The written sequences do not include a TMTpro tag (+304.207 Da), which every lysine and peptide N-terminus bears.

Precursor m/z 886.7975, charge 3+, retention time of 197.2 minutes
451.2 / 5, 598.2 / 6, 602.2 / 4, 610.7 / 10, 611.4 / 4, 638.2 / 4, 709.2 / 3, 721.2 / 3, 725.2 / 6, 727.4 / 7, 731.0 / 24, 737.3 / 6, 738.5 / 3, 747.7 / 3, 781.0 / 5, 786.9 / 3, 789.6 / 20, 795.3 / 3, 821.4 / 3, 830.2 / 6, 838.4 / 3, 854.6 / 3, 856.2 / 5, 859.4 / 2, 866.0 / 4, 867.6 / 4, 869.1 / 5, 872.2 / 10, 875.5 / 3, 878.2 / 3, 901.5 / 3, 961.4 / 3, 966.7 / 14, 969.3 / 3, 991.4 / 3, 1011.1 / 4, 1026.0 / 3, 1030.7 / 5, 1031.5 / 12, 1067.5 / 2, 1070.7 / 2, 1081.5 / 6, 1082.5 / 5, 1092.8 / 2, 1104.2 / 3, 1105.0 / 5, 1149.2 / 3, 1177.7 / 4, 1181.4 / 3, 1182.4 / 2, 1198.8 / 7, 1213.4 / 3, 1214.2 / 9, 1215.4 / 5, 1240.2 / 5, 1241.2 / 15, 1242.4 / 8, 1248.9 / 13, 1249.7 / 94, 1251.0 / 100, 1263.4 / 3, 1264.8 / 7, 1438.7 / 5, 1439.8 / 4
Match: GYLVTQDELDQTLEEFK and a sodium ion in place of a proton (+21.982 Da), position not fixed by the fragments
Estimated confidence: 0.90
Neutral mass: 2657.371 Da
Assignments: 451.2 (y1) | 598.2 (y2) | 638.2 (b3) | 727.4 (y3) | 731.0 (b10(2+)) | 737.3 (b4) | 789.6 (y10(2+)) | 961.4 (y13(2+)) | 966.7 (b14(2+) or b6) | 969.3 (y5) | 1011.1 (y14(2+)) | 1031.5 (b15(2+)) | 1067.5 (y15(2+)) | 1070.7 (y6) | 1081.5 (b7) | 1082.5 (b7+i) | 1149.2 (y16(2+))

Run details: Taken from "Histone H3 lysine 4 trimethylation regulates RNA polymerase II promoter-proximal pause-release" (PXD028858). The biological material was derived from Mus musculus. The sample: strain: E14 embryonic stem cells, DPY30-mAID; material: cells; extract: immunoprecipitate; mixed conditions: vehicle (DMSO) 0 h and auxin 8 h; anti-RNA polymerase II and IgG control pull-downs. Protein digestion was performed with trypsin. Recorded with CID fragmentation (instrument: Orbitrap Fusion Lumos). Fragment tolerance: 0.5 m/z.